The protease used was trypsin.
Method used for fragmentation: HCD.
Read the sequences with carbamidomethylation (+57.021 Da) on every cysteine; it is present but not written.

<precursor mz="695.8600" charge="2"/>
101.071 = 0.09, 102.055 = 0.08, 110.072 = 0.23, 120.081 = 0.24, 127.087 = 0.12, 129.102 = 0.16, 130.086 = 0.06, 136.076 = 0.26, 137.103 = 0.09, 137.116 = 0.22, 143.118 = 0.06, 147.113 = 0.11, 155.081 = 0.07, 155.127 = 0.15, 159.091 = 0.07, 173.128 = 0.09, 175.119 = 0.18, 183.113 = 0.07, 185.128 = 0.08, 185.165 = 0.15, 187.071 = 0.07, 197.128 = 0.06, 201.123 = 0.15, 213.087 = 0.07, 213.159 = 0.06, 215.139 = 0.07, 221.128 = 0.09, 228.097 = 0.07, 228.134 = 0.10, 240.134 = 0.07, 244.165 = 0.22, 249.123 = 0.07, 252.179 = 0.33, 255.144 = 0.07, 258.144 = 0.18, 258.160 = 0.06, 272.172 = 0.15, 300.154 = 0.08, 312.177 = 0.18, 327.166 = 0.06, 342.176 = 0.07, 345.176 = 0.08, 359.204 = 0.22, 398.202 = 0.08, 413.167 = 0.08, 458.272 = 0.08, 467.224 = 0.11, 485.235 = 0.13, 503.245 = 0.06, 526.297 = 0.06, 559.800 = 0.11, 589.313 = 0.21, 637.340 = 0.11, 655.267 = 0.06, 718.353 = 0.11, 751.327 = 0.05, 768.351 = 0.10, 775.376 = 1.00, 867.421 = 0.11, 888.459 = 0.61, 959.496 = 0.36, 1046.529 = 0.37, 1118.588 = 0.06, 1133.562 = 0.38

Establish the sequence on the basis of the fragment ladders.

The neutral mass calculated from the precursor m/z 695.8600 and charge 2+ is 1389.705 Da.

The y series is read from the C-terminus and starts from water plus a proton (19.018):
y1 175.119: +156.101 = R
y2 272.172: +97.053 = P
y3 359.204: +87.032 = S
y4 458.272: +99.068 = V
y5 589.313: +131.041 = M
y6 718.353: +129.040 = E
y7 775.376: +57.023 = G
y8 888.459: +113.083 = L/I
y9 959.496: +71.037 = A
y10 1046.529: +87.033 = S
y11 1133.562: +87.033 = S
MH+ minus the last y ion: 257.15 = tentatively E + K, or R + T, order unknown

b-ion series, N-terminus onward, starting at 1.007 (a proton):
b(n) 258.144: +257.137 = tentatively E + K, or R + T, order unknown
b(n) 345.176: +87.032 = S
b(n) 503.245: +158.069 = tentatively A + S, or G + T, order unknown

Sequence with mass gaps: <gap 257.137>SSALGEMVSPR. Mass does not tell L from I, so L stands for either.

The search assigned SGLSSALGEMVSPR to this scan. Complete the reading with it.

Gap 257.137 -> SGL (257.138)
Total: 1389.692 Da calculated, 1389.705 Da from the precursor.

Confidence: 0.90
Peak identities: y7 775.376, y8 888.459, y11 1133.562, y10 1046.529, y9 959.496, y3 359.204, y5 589.313, y1 175.119, b3 258.144, internal LS 201.123, y2 272.172, b6-H2O 485.235, y6 718.353, internal LS-CO 173.128, b4 345.176, internal AL 185.128, y4 458.272, E immonium 102.055, internal LGE 300.154, y2-NH3 255.144, b3-H2O 240.134, internal LS-H2O 183.113, y3-NH3 342.176, internal GE 187.071, b4-H2O 327.166, b6 503.245